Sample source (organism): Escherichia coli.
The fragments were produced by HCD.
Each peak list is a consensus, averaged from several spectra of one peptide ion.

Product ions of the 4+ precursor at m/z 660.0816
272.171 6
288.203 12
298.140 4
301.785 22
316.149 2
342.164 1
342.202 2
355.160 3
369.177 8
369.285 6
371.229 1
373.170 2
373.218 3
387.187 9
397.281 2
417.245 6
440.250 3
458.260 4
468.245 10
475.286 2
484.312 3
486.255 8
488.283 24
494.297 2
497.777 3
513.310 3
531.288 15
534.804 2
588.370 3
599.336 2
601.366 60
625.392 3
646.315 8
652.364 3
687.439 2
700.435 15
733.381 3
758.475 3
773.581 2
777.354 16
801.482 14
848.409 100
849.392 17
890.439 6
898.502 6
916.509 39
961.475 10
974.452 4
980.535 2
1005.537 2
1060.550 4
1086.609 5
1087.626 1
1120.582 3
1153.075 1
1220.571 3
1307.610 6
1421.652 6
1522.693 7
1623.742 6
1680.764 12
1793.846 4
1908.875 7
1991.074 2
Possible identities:
1. M[+15.9949]GKIIGIDLGTTNSC[+57.0215]VAIMDGTTPR, firm, 99%
Modified residues: oxidation on M1 and carbamidomethylation on C15
Elemental formula: C109H189N31O38S3
Calculated mass: 2636.2972 Da
Share of listed intensity explained: 24%
Taxon: Escherichia coli
Annotated peaks: 272.171: y2, 342.202: internal IDL, 373.218: y3, 387.187: internal DLGT, 397.281: internal IIGI, 531.288: y5, 646.315: y6, 777.354: y7, 890.439: y8, 961.475: y9, 1060.550: y10, 1153.075: y22++, 1220.571: y11, 1307.610: y12, 1421.652: y13, 1522.693: y14, 1623.742: y15, 1680.764: y16, 1793.846: y17, 1908.875: y18